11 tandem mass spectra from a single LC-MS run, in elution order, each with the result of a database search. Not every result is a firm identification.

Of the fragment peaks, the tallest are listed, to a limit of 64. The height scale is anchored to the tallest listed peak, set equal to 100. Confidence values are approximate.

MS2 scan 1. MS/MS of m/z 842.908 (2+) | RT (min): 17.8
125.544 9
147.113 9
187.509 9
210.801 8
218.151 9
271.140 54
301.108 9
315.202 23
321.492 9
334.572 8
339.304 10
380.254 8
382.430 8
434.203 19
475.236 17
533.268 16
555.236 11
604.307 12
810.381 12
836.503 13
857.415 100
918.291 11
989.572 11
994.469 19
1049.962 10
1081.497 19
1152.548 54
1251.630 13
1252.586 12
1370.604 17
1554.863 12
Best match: AAQYVAAH(ox)PGEVC(cam)PAK
Confidence: low
Next best: none in contention
Identified fragments:
147.11 y1
218.15 y2
271.14 b3
315.20 y3
434.20 b4
475.24 y4
533.27 b5
604.31 b6
810.38 b8-H2O
857.42 y8
1081.50 y10
1152.55 y11
1251.63 y12
1370.60 b13

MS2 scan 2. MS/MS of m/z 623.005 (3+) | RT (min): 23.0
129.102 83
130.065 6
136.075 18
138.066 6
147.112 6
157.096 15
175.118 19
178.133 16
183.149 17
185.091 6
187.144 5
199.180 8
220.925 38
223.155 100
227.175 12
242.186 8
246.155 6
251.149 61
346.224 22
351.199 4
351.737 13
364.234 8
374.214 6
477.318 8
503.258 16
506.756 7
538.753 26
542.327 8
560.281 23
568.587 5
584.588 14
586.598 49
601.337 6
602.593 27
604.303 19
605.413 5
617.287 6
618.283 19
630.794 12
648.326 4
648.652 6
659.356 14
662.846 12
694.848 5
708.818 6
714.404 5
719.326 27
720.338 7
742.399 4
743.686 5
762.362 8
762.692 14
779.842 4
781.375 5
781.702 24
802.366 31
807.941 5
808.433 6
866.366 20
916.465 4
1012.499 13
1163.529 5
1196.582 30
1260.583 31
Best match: HILLKPSPIM(ox)TDQ(deam)QAR as its M+2 isotope
Confidence: fairly high
Next best: HILLKPSPIM(ox)TDQQ(deam)AR as its M+2 isotope (very low)
Molecular formula: C81H137N23O25S; Bonds covered: 13 of 15
Identified fragments under the best match:
157.10 internal PS-CO
175.12 y1
185.09 internal PS
199.18 internal IL-CO
223.16 a2
227.18 internal IL
242.19 internal LK
246.16 y2
251.15 b2
346.22 b3-H2O
351.74 b6^2
364.23 b3
374.21 y3
477.32 b4
503.26 y4
506.76 y9-CH4SO^2
538.75 y9^2
605.41 b5
618.28 y5
630.79 y11^2
662.85 y12-CH4SO^2
694.85 y12^2
719.33 y6
802.37 y7-CH4SO
866.37 y7
1012.50 y9-CH4SO
1163.53 y10
1196.58 y11-CH4SO
1260.58 y11

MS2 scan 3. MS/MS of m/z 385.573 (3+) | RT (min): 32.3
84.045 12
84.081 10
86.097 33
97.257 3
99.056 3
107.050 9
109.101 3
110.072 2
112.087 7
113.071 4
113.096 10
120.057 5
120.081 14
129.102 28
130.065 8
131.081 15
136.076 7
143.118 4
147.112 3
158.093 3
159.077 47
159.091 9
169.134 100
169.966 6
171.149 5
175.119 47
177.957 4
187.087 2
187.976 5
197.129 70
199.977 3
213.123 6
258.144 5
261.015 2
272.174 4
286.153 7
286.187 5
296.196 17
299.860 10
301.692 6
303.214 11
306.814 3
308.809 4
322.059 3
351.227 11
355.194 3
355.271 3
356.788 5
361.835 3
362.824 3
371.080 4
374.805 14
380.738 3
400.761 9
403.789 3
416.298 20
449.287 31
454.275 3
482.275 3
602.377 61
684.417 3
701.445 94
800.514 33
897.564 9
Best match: no peptide assigned

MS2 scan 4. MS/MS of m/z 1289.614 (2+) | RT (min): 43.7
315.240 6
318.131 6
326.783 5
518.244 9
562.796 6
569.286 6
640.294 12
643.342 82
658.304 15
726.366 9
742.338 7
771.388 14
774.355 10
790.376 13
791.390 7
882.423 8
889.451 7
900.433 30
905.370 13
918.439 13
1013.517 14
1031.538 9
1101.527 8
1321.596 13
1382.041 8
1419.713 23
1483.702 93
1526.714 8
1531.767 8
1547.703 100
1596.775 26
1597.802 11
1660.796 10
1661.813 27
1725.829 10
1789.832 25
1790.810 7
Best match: TTDVTGTIELPEGVEM(ox)VM(ox)PGDNIK
Confidence: low
Next best: none in contention
Identified fragments:
318.13 b3
518.24 b5
643.34 y6
658.30 b7-H2O
771.39 b8-H2O
774.36 y14^2
790.38 y7
889.45 y8
900.43 b9-H2O
918.44 b9
1013.52 b10-H2O
1031.54 b10
1101.53 y10-CH4SO
1321.60 y12
1483.70 y14-CH4SO
1547.70 y14
1660.80 y15
1725.83 y16-CH4SO
1789.83 y16

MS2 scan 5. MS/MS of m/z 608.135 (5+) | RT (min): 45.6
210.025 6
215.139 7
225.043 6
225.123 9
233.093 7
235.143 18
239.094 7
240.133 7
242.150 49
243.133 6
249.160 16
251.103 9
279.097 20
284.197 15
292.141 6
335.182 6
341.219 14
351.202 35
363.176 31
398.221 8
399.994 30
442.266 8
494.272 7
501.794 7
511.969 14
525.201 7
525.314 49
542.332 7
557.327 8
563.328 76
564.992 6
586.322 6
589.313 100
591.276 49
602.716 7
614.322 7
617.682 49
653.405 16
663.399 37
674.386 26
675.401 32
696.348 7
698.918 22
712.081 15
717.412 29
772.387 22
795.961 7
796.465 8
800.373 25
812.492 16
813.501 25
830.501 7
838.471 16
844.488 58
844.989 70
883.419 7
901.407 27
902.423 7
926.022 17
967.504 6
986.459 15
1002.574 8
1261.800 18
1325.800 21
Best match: IQVTGSEGELGIYPGHAPLLTAIKPGM(ox)IR as its M+2 isotope
Confidence: medium
Next best: IQVTGSEGELGIYPGHAPLLTAIKP(ox)GMIR as its M+2 isotope (very low)
Same sequence; the site is what is uncertain.
Identified fragments under the best match:
215.14 internal LT
225.12 b2-NH3
242.15 b2
243.13 internal EL
284.20 internal LGI
292.14 internal PGH
341.22 b3
363.18 internal PGHA
442.27 b4
501.79 y9^2
511.97 y14^3
525.31 y5-CH4SO
563.33 y16^3
586.32 b6
589.31 y5
617.68 y17^3
653.41 y6-CH4SO
663.40 y12^2
674.39 y19^3
698.92 y13^2
712.08 y20^3
717.41 y6
772.39 b8
795.96 y15^2
796.47 y15^2 isotope
812.49 y16-CH4SO^2
830.50 y7
844.49 y16^2
844.99 y16^2 isotope
883.42 b9-H2O
926.02 y17^2
1002.57 y9
1261.80 y12-CH4SO
1325.80 y12

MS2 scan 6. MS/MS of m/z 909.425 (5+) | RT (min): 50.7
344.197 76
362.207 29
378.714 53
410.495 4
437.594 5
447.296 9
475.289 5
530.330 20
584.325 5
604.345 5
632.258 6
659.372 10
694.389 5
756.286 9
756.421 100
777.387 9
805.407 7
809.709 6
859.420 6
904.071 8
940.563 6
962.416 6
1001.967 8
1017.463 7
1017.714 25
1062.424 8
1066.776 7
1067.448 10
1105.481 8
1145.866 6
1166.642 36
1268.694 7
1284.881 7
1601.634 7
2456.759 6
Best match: FTLLPTC(cam)C(cam)LGNC(cam)DKGPNMM(ox)IDEDTHSHLTPEAIPELLER as its M+2 isotope
Confidence: very low
Next best: FTLLPTC(cam)C(cam)LGNC(cam)DKGPNM(ox)MIDEDTHSHLTPEAIPELLER as its M+2 isotope (very low)
Same sequence; the site is what is uncertain.
Identified fragments under the best match:
344.20 b3-H2O
362.21 b3
378.71 y6^2
447.30 a4
475.29 b4
530.33 y4
632.26 internal PTC(cam)C(cam)L
659.37 y5
756.42 y6
940.56 y8
1105.48 b19-NH3^2
1145.87 y30^3
1166.64 y10

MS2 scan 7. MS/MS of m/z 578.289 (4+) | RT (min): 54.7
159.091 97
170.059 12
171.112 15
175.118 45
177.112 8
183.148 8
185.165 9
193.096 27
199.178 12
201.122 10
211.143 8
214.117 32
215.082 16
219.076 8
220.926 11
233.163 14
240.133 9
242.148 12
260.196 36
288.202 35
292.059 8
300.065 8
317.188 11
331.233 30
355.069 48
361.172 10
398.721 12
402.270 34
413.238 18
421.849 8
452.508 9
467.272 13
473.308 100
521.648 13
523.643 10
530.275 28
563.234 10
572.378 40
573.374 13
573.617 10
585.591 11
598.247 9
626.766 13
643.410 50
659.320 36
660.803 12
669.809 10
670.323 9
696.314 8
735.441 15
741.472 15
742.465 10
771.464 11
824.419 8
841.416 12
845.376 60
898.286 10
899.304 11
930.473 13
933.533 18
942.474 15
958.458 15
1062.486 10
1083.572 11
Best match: RLMEEEGILAGISSGAAVAAALK, carrying an iron(III) ion in place of three protons (+52.911 Da) at an undetermined site
Confidence: fairly high
Next best: none in contention
Identified fragments:
201.12 b3^2
214.12 internal AAA
242.15 internal LAG
260.20 y2
331.23 y3
402.27 y4
473.31 y5
530.28 b4
572.38 y6
598.25 b10^2
626.77 b11^2
643.41 y7
659.32 b5
735.44 y17^2
771.46 y9
898.29 b7

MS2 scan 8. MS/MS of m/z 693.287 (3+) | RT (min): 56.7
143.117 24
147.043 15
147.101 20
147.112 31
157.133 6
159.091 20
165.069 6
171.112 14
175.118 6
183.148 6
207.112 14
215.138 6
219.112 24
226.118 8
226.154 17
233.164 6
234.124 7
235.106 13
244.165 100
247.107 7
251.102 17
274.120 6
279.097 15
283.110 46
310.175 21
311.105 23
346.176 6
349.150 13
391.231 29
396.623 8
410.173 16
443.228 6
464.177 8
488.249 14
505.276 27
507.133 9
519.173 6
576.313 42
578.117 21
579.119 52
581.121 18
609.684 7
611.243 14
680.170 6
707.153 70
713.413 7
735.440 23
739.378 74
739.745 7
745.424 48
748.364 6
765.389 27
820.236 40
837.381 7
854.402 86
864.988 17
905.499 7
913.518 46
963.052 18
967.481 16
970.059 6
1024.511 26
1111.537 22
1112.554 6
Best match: M(ox)YVDEIFSGLDYANFPK plus an iron(III) ion in place of three protons (+52.911 Da), site not determined
Confidence: fairly high
Next best: none in contention
Identified fragments:
143.12 internal GL-CO
147.11 y1
171.11 internal GL
207.11 internal FS-CO
226.15 y2-H2O
235.11 internal FS
244.17 y2
247.11 b2-CH4SO
251.10 internal DY-CO
279.10 internal DY
283.11 a2
311.11 b2
346.18 b3-CH4SO
349.15 internal YAN
391.23 y3
410.17 b3
464.18 internal DYAN
488.25 y4-NH3
505.28 y4
576.31 y5
578.12 b4
707.15 b5
739.38 y6
820.24 b6
837.38 y7-NH3
854.40 y7
967.48 y8
1024.51 y9
1111.54 y10

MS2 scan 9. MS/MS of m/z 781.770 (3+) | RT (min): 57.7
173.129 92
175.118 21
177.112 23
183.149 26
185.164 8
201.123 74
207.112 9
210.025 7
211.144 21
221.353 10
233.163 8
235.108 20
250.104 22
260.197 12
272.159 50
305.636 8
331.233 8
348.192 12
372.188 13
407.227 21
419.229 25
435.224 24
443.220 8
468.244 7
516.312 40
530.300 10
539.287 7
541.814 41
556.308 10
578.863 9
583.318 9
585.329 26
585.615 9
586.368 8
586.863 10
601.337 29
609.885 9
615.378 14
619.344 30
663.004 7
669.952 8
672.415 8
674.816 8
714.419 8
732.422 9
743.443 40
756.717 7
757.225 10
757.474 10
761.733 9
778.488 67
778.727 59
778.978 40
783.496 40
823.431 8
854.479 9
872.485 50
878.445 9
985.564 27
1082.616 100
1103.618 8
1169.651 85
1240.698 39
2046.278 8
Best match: unidentified

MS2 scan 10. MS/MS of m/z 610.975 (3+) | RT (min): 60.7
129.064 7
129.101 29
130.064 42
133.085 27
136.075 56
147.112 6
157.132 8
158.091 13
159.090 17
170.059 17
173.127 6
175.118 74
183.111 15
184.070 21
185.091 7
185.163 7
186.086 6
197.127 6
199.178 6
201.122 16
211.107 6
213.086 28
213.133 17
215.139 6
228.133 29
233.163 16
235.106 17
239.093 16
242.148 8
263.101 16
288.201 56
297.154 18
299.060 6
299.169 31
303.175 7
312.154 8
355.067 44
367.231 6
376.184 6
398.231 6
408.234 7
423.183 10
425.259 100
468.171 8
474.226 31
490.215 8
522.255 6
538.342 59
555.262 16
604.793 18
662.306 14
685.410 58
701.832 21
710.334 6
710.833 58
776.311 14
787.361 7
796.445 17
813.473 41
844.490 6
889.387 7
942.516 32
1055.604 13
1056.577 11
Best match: LNALPDVLEQFIHLR and an iron(III) ion in place of three protons (+52.911 Da), position not fixed by the fragments
Confidence: fairly high
Next best: none in contention
Identified fragments:
158.09 y1-NH3
175.12 y1
186.09 internal NA
211.11 b2-NH3
213.13 y3^2
228.13 b2
288.20 y2
299.17 b3
408.23 y3-NH3
425.26 y3
538.34 y4
685.41 y5
710.33 y11^2
776.31 b7
796.45 y6-NH3
813.47 y6
889.39 b8
942.52 y7

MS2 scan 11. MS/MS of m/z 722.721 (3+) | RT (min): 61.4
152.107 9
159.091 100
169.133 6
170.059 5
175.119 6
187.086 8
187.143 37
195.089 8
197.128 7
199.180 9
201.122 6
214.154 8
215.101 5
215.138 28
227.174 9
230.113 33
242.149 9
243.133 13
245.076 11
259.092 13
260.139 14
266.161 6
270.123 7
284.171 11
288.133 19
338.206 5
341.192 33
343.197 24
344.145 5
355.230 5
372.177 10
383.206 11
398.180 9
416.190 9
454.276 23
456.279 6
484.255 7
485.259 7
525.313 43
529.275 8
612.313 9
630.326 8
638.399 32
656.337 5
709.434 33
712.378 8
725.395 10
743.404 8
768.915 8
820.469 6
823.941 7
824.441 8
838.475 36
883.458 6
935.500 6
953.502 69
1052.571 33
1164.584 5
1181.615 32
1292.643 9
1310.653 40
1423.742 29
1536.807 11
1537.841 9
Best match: none found

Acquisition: The sample was digested using trypsin. Fragmented using HCD.